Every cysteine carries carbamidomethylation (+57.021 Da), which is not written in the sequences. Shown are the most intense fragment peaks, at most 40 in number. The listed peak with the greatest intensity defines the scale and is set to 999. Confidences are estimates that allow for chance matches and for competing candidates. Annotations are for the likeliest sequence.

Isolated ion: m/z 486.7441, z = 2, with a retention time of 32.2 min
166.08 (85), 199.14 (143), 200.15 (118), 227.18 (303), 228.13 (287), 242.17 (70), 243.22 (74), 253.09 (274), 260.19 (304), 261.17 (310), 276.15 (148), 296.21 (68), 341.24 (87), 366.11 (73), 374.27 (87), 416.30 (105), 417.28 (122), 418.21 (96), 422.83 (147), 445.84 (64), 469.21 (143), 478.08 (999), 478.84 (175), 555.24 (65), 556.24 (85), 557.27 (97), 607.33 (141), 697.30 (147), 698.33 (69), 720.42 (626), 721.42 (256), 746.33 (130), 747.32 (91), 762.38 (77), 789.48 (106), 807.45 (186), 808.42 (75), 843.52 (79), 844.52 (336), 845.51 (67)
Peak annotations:
- 478.08: prec-H2O++
- 720.42: b7
- 227.18: b2
- 253.09: y2
- 721.42: b7 iso1
- 807.45: b8
- 199.14: a2
- 607.33: b6
- 746.33: y7
- 789.48: b8-H2O
- 166.08: y1
- 808.42: b8 iso1
- 366.11: y3
Sequence: ILDHGAISM[Oxidation]
Estimated confidence: confident, 99%
Calculated mass: 971.4746 Da
Bond coverage: 4 of 8
Protein match: Maltoporin (lamB, Q8X5W7)
Protein's organism: Escherichia coli
Measured neutral mass: 971.474 Da
Order not fixed by the main ion series: D3-A6

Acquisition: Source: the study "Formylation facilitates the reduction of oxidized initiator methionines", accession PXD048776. Source species: Escherichia coli. Sample conditions: method: C18 nanoLC, Orbitrap Fusion Lumos, positive mode, DDA CID. Digested with trypsin. Fragment ions were generated by CID. MS2 resolution: low (0.5 m/z tolerance).